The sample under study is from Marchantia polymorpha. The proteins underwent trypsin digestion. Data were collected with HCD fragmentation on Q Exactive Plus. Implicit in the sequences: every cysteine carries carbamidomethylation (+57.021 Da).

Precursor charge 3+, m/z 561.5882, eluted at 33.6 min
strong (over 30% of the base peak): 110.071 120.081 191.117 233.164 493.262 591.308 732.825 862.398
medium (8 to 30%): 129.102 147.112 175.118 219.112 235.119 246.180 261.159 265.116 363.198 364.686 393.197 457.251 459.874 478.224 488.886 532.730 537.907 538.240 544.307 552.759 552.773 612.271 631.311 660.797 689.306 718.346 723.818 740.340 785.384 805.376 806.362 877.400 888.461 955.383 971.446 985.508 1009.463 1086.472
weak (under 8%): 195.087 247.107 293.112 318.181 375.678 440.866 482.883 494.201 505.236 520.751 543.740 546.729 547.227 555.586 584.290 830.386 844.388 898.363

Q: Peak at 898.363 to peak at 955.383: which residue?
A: Here the gap is 57.020, a match for glycine (G) with its residue mass of 57.021.

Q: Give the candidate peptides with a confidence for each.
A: AFSGPHDADGHLDTSR - 99%

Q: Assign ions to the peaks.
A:
ion	m/z
H immonium	110.071
F immonium	120.081
y1	175.118
a2	191.117
int. GH	195.087
b2	219.112
int. PH	235.119
y3	363.198
y6 2+	364.686
y7 2+	393.197
y13 3+	459.874
y4	478.224
y14 3+	488.886
y15 3+	537.907
y15 3+ isotope	538.240
y10 2+	543.740
b11 2+	546.729
b11 2+ isotope	547.227
p-H2O 3+	555.586
y5	591.308
y11 2+	612.271
y13 2+	689.306
y14-H2O 2+	723.818
y14 2+	732.825
y7	785.384
y15 2+	806.362
b9	898.363
b10	955.383
y9	971.446
y10	1086.472